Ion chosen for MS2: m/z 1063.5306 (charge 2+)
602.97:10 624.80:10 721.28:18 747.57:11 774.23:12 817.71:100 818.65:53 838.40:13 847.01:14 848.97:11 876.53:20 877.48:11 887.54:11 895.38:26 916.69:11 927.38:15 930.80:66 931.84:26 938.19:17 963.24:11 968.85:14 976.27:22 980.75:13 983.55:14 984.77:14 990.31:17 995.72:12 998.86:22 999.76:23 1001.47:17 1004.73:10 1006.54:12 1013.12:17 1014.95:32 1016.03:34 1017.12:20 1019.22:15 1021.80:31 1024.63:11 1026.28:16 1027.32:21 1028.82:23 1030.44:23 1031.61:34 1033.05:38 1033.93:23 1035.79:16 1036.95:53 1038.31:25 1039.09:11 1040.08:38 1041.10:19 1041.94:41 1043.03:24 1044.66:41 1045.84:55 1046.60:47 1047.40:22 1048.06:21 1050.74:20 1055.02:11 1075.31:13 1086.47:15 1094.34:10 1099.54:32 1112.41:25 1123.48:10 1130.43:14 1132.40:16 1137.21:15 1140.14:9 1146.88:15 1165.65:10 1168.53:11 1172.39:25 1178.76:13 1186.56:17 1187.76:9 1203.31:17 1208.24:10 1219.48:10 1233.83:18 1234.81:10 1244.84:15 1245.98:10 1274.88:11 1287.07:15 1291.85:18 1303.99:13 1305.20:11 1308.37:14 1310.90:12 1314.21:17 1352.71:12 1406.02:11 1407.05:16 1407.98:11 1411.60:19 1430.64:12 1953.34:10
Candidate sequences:
#1 AYQAATDTASTDLPPTHPIR - very likely
Modifications: none
Chemical formula: C92H144N26O32
Calculated mass: 2125.0440 Da
Annotated peaks: 817.71 -> y7; 930.80 -> y8; 1045.84 -> y9; 818.65 -> y7 13C; 931.84 -> y8 13C; 876.53 -> b9-NH3; 1291.85 -> b13-H2O; 1233.83 -> y11; 1146.88 -> y10; 980.75 -> b10; 1178.76 -> b12-H2O; 877.48 -> b9-NH3 13C; 1406.02 -> y13; 1055.02 -> parent-H2O^2; 1234.81 -> y11 13C

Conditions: The analysed material came from Selaginella moellendorffii. Conditions of this sample: run type: fraction series; material: green tissue; extract: native protein extract, size exclusion chromatography; fraction: SEC fraction 23. Digestion enzyme: trypsin. The peptides were measured on Orbitrap Fusion Lumos. MS2 resolution: low (0.5 m/z tolerance).